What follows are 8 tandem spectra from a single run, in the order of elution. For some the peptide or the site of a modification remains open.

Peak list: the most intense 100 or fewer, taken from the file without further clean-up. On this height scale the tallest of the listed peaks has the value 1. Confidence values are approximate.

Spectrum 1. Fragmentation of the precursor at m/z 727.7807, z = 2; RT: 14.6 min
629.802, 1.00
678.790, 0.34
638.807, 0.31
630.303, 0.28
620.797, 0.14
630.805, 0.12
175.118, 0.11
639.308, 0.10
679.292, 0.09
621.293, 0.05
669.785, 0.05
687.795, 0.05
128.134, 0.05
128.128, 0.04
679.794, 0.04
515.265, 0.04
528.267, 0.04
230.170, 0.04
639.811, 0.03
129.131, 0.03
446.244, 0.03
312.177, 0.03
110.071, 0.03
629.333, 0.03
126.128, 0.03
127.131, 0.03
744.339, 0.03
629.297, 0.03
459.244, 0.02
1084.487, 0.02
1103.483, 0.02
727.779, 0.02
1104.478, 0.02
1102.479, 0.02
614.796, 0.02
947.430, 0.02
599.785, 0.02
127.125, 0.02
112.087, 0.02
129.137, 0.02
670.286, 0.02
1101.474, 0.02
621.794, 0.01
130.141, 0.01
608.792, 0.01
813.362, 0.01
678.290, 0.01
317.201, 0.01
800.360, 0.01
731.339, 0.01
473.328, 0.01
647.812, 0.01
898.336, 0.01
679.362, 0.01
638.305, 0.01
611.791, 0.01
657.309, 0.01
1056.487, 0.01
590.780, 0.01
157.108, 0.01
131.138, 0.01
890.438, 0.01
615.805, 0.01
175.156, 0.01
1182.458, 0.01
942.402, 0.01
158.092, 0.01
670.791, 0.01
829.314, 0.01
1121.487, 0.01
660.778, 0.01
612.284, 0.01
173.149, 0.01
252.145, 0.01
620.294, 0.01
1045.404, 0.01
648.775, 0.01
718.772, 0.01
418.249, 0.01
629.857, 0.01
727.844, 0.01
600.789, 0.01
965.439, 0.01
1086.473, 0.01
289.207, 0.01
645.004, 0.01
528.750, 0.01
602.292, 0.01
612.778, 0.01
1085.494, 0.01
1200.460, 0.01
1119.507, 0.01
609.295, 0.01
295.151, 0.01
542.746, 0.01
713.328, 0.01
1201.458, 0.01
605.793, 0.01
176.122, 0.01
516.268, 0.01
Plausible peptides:
1. [TMT6plex]-SES[Phospho]SES[Phospho]FHR [0.98]
Modifications: a TMT 6/10/11-plex tag on the N-terminus, phosphorylation on S3 and phosphorylation on S6
Chemical formula: C51[13C]4H86N15[15N]O26P2
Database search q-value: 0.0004
Protein match: Epidermal growth factor receptor substrate 15 isoform X1 (eps15, A0ACD6B674)
Protein positions: 940-948
Neutral mass: 1453.547 Da
Marked peaks:
175.118: y1
312.177: y2
459.244: y3
317.201: b1
446.244: b2
829.314: b5
157.108: y1-H2O
158.092: y1-NH3
295.151: y2-NH3
528.267: y4-H3PO4
657.309: y5-H3PO4
744.339: y6-H3PO4
515.265: b3-H3PO4
602.292: b4-H3PO4
731.339: b5-H3PO4
898.336: b6-H3PO4
1045.404: b7-H3PO4
1182.458: b8-H3PO4
289.207: a1
418.249: a2
678.790: p-H3PO4^2
718.772: p-H2O^2
727.779: p^2
110.071: Imm-H
112.087: Imm-R-NH3
230.170: whole tag
126.128: reporter
127.125: reporter
127.131: reporter
128.128: reporter
128.134: reporter
129.131: reporter
129.137: reporter
130.141: reporter
131.138: reporter
176.122: y1 iso1
516.268: b3-H3PO4 iso1
679.292: p-H3PO4^2 iso1
679.794: p-H3PO4^2 iso2

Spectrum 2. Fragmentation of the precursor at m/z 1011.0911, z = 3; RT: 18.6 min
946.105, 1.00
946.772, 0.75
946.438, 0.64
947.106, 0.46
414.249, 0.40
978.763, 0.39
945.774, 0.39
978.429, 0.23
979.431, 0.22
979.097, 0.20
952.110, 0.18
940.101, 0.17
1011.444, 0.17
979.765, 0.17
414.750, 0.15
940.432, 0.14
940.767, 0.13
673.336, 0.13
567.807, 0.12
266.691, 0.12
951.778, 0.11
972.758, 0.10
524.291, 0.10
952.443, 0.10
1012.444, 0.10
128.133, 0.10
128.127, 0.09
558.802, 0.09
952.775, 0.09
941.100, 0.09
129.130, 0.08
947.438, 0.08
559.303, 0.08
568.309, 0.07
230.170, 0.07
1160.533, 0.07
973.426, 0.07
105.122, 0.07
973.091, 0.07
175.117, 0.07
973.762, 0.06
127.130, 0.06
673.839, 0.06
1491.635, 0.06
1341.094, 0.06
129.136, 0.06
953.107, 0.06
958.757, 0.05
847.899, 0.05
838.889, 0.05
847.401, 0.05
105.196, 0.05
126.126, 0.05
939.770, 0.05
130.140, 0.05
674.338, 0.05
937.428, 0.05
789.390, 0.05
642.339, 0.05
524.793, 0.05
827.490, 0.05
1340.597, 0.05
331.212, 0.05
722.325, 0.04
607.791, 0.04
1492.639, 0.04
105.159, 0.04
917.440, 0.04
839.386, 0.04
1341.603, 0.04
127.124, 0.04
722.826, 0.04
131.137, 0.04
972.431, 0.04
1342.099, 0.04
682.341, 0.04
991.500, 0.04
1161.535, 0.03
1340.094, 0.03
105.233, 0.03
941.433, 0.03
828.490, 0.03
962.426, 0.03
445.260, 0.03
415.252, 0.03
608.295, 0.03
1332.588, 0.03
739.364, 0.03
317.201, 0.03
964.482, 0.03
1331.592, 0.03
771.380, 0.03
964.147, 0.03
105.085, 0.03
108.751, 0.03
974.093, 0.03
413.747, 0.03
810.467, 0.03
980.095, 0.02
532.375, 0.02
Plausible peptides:
1. [TMT6plex]-SQNTEQQDS[Phospho]ENGGDSGYPS[Phospho]EK[TMT6plex]R [0.99]
Modifications: a TMT 6/10/11-plex tag on the N-terminus, phosphorylation on S9, phosphorylation on S19 and a TMT 6/10/11-plex tag on K21
Chemical formula: C110[13C]8H187N33[15N]2O54P2
Protein match: Eukaryotic elongation factor 2 kinase (eef2k, E7F318)
Protein positions: 448-469
Neutral mass: 3030.251 Da
Marked peaks:
175.117: y1
532.375: y2
266.691: y2^2
331.212: y3^2
317.201: b1
445.260: b2
789.390: b5
1160.533: b8
827.490: y5-H3PO4
414.249: y5-H3PO4^2
524.291: y7-H3PO4^2
567.807: y8-H3PO4^2
607.791: y8-H2O^2
682.341: y11-H3PO4^2
722.325: y11-H2O^2
739.364: y12-H3PO4^2
642.339: b4-H2O
771.380: b5-H2O
978.429: p-H3PO4^3
230.170: whole tag
126.126: reporter
127.124: reporter
127.130: reporter
128.127: reporter
128.133: reporter
129.130: reporter
129.136: reporter
130.140: reporter
131.137: reporter
414.750: y5-H3PO4^2 iso1
415.252: y5-H3PO4^2 iso2
524.793: y7-H3PO4^2 iso1
568.309: y8-H3PO4^2 iso1
608.295: y8-H2O^2 iso1
722.826: y11-H2O^2 iso1
828.490: y5-H3PO4 iso1
978.763: p-H3PO4^3 iso1
979.097: p-H3PO4^3 iso2
979.431: p-H3PO4^3 iso3
1161.535: b8 iso1

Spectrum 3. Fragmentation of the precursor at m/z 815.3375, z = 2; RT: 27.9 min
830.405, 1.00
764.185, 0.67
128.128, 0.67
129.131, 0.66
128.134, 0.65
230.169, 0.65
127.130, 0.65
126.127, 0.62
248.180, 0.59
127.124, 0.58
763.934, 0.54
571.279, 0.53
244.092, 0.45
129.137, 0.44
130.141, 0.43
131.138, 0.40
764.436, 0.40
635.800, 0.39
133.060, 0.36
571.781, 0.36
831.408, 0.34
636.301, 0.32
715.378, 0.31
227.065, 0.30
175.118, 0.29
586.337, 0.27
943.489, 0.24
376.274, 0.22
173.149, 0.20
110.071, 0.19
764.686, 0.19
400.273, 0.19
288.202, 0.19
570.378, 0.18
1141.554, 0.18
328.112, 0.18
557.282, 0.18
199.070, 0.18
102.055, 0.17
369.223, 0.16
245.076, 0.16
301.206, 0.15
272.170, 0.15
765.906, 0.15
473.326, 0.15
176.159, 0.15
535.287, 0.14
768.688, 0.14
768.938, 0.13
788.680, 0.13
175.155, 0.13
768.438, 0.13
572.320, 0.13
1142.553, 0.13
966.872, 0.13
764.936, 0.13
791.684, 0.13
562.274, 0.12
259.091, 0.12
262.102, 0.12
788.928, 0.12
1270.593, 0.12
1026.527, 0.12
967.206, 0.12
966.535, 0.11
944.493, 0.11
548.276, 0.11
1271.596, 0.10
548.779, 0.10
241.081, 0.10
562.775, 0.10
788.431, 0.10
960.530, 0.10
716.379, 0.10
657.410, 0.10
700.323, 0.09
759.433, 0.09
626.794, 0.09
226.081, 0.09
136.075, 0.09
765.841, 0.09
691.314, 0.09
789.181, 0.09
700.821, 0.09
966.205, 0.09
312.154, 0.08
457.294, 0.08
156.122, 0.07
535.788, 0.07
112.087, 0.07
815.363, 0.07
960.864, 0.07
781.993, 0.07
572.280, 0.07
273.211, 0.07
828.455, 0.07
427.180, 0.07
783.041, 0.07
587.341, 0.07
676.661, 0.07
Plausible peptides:
1. [TMT6plex]-AVGEEDIT[Phospho]DEEN [0.99]
Modifications: a TMT 6/10/11-plex tag on the N-terminus and phosphorylation on T8
Chemical formula: C60[13C]4H102N14[15N]O32P
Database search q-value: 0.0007
Protein match: Inactive phospholipase C-like protein 2 isoform X1 (plcl2, A0AC58HLJ2)
Protein positions: 1086-1097
Neutral mass: 1628.660 Da
Marked peaks:
133.060: y1
262.102: y2
301.206: b1
400.273: b2
457.294: b3
586.337: b4
715.378: b5
830.405: b6
943.489: b7
244.092: y2-H2O
245.076: y2-NH3
1026.527: b8-H3PO4
1141.554: b9-H3PO4
1270.593: b10-H3PO4
273.211: a1
102.055: Imm-E
230.169: whole tag
126.127: reporter
127.124: reporter
127.130: reporter
128.128: reporter
128.134: reporter
129.131: reporter
129.137: reporter
130.141: reporter
131.138: reporter
587.341: b4 iso1
716.379: b5 iso1
831.408: b6 iso1
944.493: b7 iso1
1142.553: b9-H3PO4 iso1
1271.596: b10-H3PO4 iso1

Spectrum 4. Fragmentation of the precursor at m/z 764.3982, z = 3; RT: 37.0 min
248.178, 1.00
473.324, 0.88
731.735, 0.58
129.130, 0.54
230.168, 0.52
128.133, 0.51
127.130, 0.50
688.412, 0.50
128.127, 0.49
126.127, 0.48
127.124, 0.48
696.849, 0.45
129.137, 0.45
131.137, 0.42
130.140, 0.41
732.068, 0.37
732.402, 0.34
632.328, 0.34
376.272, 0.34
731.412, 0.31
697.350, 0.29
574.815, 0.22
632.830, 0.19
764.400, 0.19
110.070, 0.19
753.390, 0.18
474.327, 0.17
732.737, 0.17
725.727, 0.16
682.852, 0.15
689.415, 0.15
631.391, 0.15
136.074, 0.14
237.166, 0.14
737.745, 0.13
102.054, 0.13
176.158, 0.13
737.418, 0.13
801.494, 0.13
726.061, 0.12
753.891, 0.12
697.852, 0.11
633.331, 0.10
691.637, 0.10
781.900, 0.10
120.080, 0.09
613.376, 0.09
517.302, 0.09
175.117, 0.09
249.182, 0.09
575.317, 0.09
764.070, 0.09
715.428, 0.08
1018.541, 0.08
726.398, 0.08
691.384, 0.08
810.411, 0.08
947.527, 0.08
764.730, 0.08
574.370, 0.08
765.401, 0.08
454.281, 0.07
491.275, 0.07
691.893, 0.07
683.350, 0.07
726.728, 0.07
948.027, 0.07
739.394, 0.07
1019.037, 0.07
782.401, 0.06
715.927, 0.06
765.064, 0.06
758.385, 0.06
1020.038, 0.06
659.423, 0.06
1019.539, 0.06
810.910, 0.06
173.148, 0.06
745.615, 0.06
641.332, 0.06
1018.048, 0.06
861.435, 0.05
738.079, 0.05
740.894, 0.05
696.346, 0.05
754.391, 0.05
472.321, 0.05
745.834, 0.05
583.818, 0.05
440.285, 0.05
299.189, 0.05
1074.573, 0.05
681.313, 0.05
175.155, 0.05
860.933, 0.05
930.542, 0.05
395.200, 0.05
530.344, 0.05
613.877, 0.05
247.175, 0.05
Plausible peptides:
1. [TMT6plex]-EVTRGSIS[Phospho]AVT[Phospho]LSQPK[TMT6plex] [0.35]
2. [TMT6plex]-EVTRGS[Phospho]ISAVT[Phospho]LSQPK[TMT6plex] [0.25]
3. [TMT6plex]-EVTRGS[Phospho]IS[Phospho]AVTLSQPK[TMT6plex] [0.15]
4. none of these [0.25]
Same sequence; the site is what is uncertain.
Neutral mass: 2290.173 Da
Marked peaks (top candidate):
376.272: y1
473.324: y2
237.166: y2^2
688.412: y4
801.494: y5
715.428: b4
745.834: b11^2
696.849: b11-H3PO4^2
753.390: b12-H3PO4^2
860.933: b14-H3PO4^2
731.735: p-H3PO4^3
758.385: p-H2O^3
102.054: Imm-E
230.168: whole tag
126.127: reporter
127.124: reporter
127.130: reporter
128.127: reporter
128.133: reporter
129.130: reporter
129.137: reporter
130.140: reporter
131.137: reporter
474.327: y2 iso1
689.415: y4 iso1
697.350: b11-H3PO4^2 iso1
697.852: b11-H3PO4^2 iso2
732.068: p-H3PO4^3 iso1
732.402: p-H3PO4^3 iso2
732.737: p-H3PO4^3 iso3
753.891: b12-H3PO4^2 iso1
754.391: b12-H3PO4^2 iso2
861.435: b14-H3PO4^2 iso1

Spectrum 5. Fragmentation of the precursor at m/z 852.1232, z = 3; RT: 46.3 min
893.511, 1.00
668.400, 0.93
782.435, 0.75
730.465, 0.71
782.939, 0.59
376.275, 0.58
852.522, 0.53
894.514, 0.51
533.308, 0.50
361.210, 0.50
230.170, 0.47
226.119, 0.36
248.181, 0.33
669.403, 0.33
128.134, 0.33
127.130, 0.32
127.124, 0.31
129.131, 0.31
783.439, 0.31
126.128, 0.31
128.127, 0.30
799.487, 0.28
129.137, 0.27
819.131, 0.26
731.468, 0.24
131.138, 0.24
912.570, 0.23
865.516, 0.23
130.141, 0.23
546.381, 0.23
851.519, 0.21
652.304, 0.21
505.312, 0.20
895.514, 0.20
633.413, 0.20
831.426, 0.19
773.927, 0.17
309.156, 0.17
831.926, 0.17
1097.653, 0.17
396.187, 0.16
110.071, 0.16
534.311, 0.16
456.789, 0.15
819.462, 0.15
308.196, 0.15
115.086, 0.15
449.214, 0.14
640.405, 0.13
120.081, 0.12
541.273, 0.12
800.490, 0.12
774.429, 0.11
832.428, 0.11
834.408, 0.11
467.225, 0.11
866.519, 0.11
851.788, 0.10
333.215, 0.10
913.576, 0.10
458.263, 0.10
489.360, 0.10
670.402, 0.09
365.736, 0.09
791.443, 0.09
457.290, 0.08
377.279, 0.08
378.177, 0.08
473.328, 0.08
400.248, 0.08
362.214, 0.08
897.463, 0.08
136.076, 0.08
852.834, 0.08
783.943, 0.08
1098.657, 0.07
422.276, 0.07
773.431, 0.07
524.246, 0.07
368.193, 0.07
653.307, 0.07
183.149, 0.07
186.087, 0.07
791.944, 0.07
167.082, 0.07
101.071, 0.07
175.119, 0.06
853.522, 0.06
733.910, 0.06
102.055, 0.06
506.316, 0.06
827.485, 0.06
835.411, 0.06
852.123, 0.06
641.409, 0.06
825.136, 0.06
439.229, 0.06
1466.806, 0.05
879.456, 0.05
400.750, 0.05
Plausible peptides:
1. [TMT6plex]-MPPLPQPPNSAGQIS[Phospho]PSGLK[TMT6plex] [0.99]
Modifications: a TMT 6/10/11-plex tag on the N-terminus, phosphorylation on S15 and a TMT 6/10/11-plex tag on K20
Chemical formula: C105[13C]8H187N26[15N]2O34PS
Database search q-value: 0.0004
Protein match: Transcription factor SOX-6 isoform X9 (sox6, A0AB32TT03)
Protein positions: 364-383
Neutral mass: 2553.348 Da
Marked peaks:
376.275: y1
489.360: y2
546.381: y3
633.413: y4
730.465: y5
365.736: y5^2
897.463: y6
831.426: y14^2
361.210: b1
458.263: b2
668.400: b4
893.511: b6
799.487: y6-H3PO4
879.456: y6-H2O
400.248: y6-H3PO4^2
912.570: y7-H3PO4
456.789: y7-H3PO4^2
1097.653: y9-H3PO4
1466.806: y13-H3PO4
733.910: y13-H3PO4^2
782.435: y14-H3PO4^2
333.215: a1
640.405: a4
865.516: a6
852.123: p^3
186.087: internal GQ
226.119: internal PQ
308.196: internal PPL
309.156: internal PPN
396.187: internal PPNS
467.225: internal PPNSA
524.246: internal PPNSAG
533.308: internal PPLPQ
101.071: Imm-Q
230.170: whole tag
126.128: reporter
127.124: reporter
127.130: reporter
128.127: reporter
128.134: reporter
129.131: reporter
129.137: reporter
130.141: reporter
131.138: reporter
362.214: b1 iso1
377.279: y1 iso1
400.750: y6-H3PO4^2 iso1
457.290: y7-H3PO4^2 iso1
534.311: internal PPLPQ iso1
641.409: a4 iso1
669.403: b4 iso1
670.402: b4 iso2
731.468: y5 iso1
782.939: y14-H3PO4^2 iso1
783.439: y14-H3PO4^2 iso2
783.943: y14-H3PO4^2 iso3
800.490: y6-H3PO4 iso1
831.926: y14^2 iso1
832.428: y14^2 iso2
866.519: a6 iso1
894.514: b6 iso1
895.514: b6 iso2
913.576: y7-H3PO4 iso1
1098.657: y9-H3PO4 iso1

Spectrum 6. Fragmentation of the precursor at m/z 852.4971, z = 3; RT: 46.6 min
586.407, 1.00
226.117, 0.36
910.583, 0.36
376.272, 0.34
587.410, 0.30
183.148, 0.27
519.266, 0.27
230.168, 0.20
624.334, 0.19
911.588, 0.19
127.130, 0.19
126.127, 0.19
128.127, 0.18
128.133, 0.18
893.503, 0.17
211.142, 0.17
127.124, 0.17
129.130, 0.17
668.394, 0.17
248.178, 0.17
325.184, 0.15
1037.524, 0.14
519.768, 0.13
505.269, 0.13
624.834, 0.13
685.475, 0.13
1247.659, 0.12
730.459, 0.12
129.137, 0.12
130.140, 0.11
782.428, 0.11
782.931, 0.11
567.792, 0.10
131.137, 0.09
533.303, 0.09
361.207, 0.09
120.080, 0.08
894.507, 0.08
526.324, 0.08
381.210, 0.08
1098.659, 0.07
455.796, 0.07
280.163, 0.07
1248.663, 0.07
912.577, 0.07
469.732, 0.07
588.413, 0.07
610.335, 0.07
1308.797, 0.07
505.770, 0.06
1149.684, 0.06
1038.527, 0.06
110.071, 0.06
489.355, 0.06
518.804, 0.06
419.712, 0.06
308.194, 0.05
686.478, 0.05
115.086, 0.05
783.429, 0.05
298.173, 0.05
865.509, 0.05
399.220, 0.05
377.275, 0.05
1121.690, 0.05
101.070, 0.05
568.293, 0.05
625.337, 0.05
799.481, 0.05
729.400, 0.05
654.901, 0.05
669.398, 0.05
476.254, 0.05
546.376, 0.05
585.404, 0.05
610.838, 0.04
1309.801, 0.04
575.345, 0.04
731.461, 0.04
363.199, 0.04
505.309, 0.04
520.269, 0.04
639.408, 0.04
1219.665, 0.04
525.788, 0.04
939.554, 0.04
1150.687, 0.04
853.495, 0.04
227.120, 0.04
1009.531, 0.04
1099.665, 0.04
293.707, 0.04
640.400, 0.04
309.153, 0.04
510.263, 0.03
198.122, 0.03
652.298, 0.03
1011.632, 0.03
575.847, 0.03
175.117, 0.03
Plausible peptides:
1. [TMT6plex]-RGT[Phospho]ISGGVPIPISTPQVPLK[TMT6plex] [0.90]
2. [TMT6plex]-RGTIS[Phospho]GGVPIPISTPQVPLK[TMT6plex] [0.05]
Same sequence; the site is what is uncertain.
Modifications: a TMT 6/10/11-plex tag on the N-terminus, phosphorylation on T3 and a TMT 6/10/11-plex tag on K20
Chemical formula: C107[13C]8H198N27[15N]2O33P
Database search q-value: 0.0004
Protein match: Protein MTSS 1 isoform X1 (mtss1, A0AB32TQT7)
Protein positions: 520-539
Neutral mass: 2554.469 Da
Marked peaks (top candidate):
376.272: y1
489.355: y2
586.407: y3
293.707: y3^2
685.475: y4
910.583: y6
455.796: y6^2
1011.632: y7
1098.659: y8
1308.797: y10
654.901: y10^2
469.732: b7^2
1037.524: b8
519.266: b8^2
567.792: b9^2
1247.659: b10
624.334: b10^2
729.400: b12^2
526.324: b3-H3PO4
639.408: b4-H3PO4
939.554: b8-H3PO4
510.263: b8-H2O^2
518.804: b9-H3PO4^2
1149.684: b10-H3PO4
575.345: b10-H3PO4^2
1009.531: a8
1219.665: a10
183.148: internal PI-CO
198.122: internal PQ-CO
211.142: internal PI
226.117: internal PQ
280.163: internal PIS-H2O
298.173: internal PIS
308.194: internal PIP
325.184: internal PQV
399.220: internal PIST
101.070: Imm-Q
230.168: whole tag
126.127: reporter
127.124: reporter
127.130: reporter
128.127: reporter
128.133: reporter
129.130: reporter
129.137: reporter
130.140: reporter
131.137: reporter
227.120: internal PQ iso1
377.275: y1 iso1
519.768: b8^2 iso1
520.269: b8^2 iso2
568.293: b9^2 iso1
575.847: b10-H3PO4^2 iso1
587.410: y3 iso1
588.413: y3 iso2
624.834: b10^2 iso1
625.337: b10^2 iso2
686.478: y4 iso1
911.588: y6 iso1
1038.527: b8 iso1
1099.665: y8 iso1
1150.687: b10-H3PO4 iso1
1248.663: b10 iso1
1309.801: y10 iso1

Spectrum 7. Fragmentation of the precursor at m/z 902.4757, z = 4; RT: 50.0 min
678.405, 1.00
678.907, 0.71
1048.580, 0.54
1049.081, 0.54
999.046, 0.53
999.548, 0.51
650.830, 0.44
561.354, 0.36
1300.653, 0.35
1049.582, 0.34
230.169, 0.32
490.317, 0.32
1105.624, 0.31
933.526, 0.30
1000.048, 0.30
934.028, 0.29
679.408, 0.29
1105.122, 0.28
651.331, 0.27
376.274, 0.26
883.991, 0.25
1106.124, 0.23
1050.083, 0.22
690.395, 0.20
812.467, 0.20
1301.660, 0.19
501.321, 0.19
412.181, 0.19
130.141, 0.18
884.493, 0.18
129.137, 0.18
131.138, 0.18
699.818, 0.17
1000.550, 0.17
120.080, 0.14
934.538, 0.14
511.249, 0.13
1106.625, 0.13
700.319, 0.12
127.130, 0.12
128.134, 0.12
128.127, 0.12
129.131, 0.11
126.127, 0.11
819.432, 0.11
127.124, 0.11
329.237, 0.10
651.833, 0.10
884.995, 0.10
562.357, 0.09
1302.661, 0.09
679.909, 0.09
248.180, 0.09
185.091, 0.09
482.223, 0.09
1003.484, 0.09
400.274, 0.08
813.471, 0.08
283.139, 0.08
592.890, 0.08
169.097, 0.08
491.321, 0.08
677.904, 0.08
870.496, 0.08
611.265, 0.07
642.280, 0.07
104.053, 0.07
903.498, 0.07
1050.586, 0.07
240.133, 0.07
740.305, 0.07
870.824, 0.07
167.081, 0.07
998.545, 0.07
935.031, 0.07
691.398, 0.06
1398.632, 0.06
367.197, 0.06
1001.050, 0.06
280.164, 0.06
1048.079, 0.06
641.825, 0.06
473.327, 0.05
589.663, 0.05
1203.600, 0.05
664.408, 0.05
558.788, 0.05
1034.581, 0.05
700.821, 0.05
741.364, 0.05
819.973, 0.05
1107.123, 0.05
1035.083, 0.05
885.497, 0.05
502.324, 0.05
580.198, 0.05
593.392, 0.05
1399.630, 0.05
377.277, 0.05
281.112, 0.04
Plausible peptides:
1. [TMT6plex]-VATPVDWK[TMT6plex]PGQEVMVIPSLS[Phospho]DEEANK[TMT6plex] [0.99]
Modifications: a TMT 6/10/11-plex tag on the N-terminus, a TMT 6/10/11-plex tag on K8, phosphorylation on S20 and a TMT 6/10/11-plex tag on K26
Chemical formula: C149[13C]12H260N34[15N]3O51PS
Protein match: Peroxiredoxin-6 (prdx6, Q6PBK9)
Protein positions: 174-199
Neutral mass: 3605.874 Da
Marked peaks:
376.274: y1
490.317: y2
561.354: y3
690.395: y4
819.432: y5
1398.632: y10
699.818: y10^2
329.237: b1
400.274: b2
501.321: b3
812.467: b6
998.545: b7
678.405: b8^2
883.991: b12^2
933.526: b13^2
999.046: b14^2
1048.580: b15^2
1105.122: b16^2
1003.484: y7-H3PO4
558.788: y8-H3PO4^2
1203.600: y9-H3PO4
1300.653: y10-H3PO4
650.830: y10-H3PO4^2
473.327: a3
167.081: internal PS-H2O
185.091: internal PS
283.139: internal PGQ
412.181: internal PGQE
511.249: internal PGQEV
580.198: internal PSLS[Phospho]D
104.053: Imm-M
230.169: whole tag
126.127: reporter
127.124: reporter
127.130: reporter
128.127: reporter
128.134: reporter
129.131: reporter
129.137: reporter
130.141: reporter
131.138: reporter
377.277: y1 iso1
491.321: y2 iso1
502.324: b3 iso1
562.357: y3 iso1
651.331: y10-H3PO4^2 iso1
651.833: y10-H3PO4^2 iso2
678.907: b8^2 iso1
679.408: b8^2 iso2
679.909: b8^2 iso3
691.398: y4 iso1
700.319: y10^2 iso1
700.821: y10^2 iso2
813.471: b6 iso1
884.493: b12^2 iso1
884.995: b12^2 iso2
885.497: b12^2 iso3
934.028: b13^2 iso1
934.538: b13^2 iso2
935.031: b13^2 iso3
999.548: b14^2 iso1
1000.048: b14^2 iso2
1000.550: b14^2 iso3
1049.081: b15^2 iso1
1049.582: b15^2 iso2
1050.083: b15^2 iso3
1105.624: b16^2 iso1
1106.124: b16^2 iso2
1106.625: b16^2 iso3
1301.660: y10-H3PO4 iso1
1302.661: y10-H3PO4 iso2
1399.630: y10 iso1

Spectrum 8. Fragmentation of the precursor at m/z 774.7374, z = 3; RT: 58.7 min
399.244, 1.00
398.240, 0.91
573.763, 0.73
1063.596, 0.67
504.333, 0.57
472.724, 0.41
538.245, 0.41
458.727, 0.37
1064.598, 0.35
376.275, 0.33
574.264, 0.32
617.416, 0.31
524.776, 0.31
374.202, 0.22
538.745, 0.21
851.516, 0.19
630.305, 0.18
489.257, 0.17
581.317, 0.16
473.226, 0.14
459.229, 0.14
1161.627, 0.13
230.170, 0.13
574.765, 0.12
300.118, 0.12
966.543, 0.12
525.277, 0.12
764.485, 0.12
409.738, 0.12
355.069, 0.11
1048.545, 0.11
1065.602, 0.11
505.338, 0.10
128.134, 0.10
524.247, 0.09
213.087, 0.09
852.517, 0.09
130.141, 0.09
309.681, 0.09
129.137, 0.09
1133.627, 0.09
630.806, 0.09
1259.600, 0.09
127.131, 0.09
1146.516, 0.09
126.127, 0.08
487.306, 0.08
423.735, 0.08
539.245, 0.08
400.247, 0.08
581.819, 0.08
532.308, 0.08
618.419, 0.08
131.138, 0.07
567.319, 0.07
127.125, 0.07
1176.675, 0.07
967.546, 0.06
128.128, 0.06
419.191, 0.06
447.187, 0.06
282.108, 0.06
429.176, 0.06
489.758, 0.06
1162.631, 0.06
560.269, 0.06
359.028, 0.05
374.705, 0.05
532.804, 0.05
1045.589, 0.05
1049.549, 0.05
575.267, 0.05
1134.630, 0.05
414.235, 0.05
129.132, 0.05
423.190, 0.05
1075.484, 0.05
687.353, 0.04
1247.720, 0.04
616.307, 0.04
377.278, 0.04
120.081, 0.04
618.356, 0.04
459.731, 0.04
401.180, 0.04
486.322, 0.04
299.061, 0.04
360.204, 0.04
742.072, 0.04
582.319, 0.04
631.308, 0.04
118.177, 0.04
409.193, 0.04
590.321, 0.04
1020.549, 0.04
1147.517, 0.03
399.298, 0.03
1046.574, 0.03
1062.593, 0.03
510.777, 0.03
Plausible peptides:
1. [TMT6plex]-RYS[Phospho]EVMALPDSFIQK[TMT6plex] [0.99]
Modifications: a TMT 6/10/11-plex tag on the N-terminus, phosphorylation on S3 and a TMT 6/10/11-plex tag on K15
Chemical formula: C96[13C]8H167N22[15N]2O31PS
Protein match: Pyruvate kinase (pklr, Q7SXK3)
Protein positions: 7-21
Neutral mass: 2321.190 Da
Marked peaks:
376.275: y1
504.333: y2
617.416: y3
764.485: y4
851.516: y5
966.543: y6
1063.596: y7
1176.675: y8
1247.720: y9
423.190: b4^2
472.724: b5^2
1075.484: b6
538.245: b6^2
1146.516: b7
573.763: b7^2
1259.600: b8
630.305: b8^2
486.322: y2-H2O
487.306: y2-NH3
1045.589: y7-H2O
1046.574: y7-NH3
618.356: b3-H3PO4
309.681: b3-H3PO4^2
374.202: b4-H3PO4^2
423.735: b5-H3PO4^2
489.257: b6-H3PO4^2
1048.545: b7-H3PO4
524.776: b7-H3PO4^2
1161.627: b8-H3PO4
581.317: b8-H3PO4^2
687.353: b10-H3PO4^2
742.072: p-H3PO4^3
213.087: internal PD
282.108: internal PDS-H2O
300.118: internal PDS
447.187: internal PDSF
560.269: internal PDSFI
120.081: Imm-F
230.170: whole tag
126.127: reporter
127.125: reporter
127.131: reporter
128.128: reporter
128.134: reporter
129.132: reporter
129.137: reporter
130.141: reporter
131.138: reporter
374.705: b4-H3PO4^2 iso1
377.278: y1 iso1
473.226: b5^2 iso1
489.758: b6-H3PO4^2 iso1
505.338: y2 iso1
525.277: b7-H3PO4^2 iso1
538.745: b6^2 iso1
539.245: b6^2 iso2
574.264: b7^2 iso1
574.765: b7^2 iso2
575.267: b7^2 iso3
581.819: b8-H3PO4^2 iso1
582.319: b8-H3PO4^2 iso2
618.419: y3 iso1
630.806: b8^2 iso1
631.308: b8^2 iso2
852.517: y5 iso1
967.546: y6 iso1
1049.549: b7-H3PO4 iso1
1064.598: y7 iso1
1065.602: y7 iso2
1147.517: b7 iso1
1162.631: b8-H3PO4 iso1

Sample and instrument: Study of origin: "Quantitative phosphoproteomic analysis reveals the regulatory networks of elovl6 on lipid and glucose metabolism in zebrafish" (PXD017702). Sample origin: Danio rerio. The study asks how loss of the fatty acid elongase elovl6 rewires lipid and glucose metabolism in zebrafish liver. Livers of wild-type and elovl6 knockout fish (three fish pooled per sample, three samples per genotype) were analysed by transcriptomics, TMT proteomics and TMT phosphoproteomics. These runs are high-pH fractions of one TMT-labelled, phosphopeptide-enriched pool holding both genotypes. Sample details: material: liver; extract: IMAC phosphopeptide enrichment; tmt mix: wild type and elovl6 knockout livers. Protein cleavage by trypsin. Measured on Q Exactive Plus (HCD).